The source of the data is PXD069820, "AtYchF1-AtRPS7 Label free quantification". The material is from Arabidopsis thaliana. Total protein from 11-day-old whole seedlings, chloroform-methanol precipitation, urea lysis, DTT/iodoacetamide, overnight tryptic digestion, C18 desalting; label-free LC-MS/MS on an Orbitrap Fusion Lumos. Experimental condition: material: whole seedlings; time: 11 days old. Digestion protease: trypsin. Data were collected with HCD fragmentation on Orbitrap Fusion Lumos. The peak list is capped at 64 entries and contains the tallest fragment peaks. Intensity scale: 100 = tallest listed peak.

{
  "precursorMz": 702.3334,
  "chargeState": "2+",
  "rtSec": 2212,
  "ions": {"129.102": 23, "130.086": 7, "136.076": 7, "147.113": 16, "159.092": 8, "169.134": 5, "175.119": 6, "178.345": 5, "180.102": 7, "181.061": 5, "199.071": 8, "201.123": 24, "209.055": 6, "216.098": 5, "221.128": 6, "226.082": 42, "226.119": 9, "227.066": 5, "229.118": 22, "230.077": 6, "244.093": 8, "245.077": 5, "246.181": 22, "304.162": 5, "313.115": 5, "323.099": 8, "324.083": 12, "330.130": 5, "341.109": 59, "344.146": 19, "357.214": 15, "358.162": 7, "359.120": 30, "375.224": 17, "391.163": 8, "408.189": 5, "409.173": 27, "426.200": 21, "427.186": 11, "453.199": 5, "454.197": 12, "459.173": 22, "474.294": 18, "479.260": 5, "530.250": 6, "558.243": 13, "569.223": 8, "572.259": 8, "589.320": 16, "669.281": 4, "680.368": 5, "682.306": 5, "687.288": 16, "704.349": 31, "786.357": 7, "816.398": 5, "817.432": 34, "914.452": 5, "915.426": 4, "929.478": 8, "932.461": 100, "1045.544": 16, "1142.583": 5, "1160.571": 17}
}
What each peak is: 147.113 = y1+ +K, 246.181 = y2+ +V, 375.224 = y3+ +E, 474.294 = y4+ +V, 589.320 = y5+ +D, 704.349 = y6+ +D, 817.432 = y7+ +L, 932.461 = y8+ +D, 1045.544 = y9+ +I, 1160.571 = y10+ +D, 244.093 = b2+ +EN, 359.120 = b3+ +D, 129.102 = y1-H2O+, 130.086 = y1-NH3+, 357.214 = y3-H2O+, 914.452 = y8-H2O+, 915.426 = y8-NH3+, 226.082 = b2-H2O+, 227.066 = b2-NH3+, 341.109 = b3-H2O+, 454.197 = b4-H2O+, 569.223 = b5-H2O+, 682.306 = b6-H2O+, 216.098 = a2+, 201.123 = int DI-CO, 229.118 = int DI, 230.077 = int ND, 330.130 = int DDV, 344.146 = int DID, 459.173 = int DLDD
Plausible peptides:
#1 ENDIDLDDVEVK, probability 99%
Calculated monoisotopic mass: 1402.6464 Da
Precursor error: +4.2 ppm
Intensity explained: 69%
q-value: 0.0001
Neutral mass: 1402.652 Da
Order not shown by the fragments: E1-N2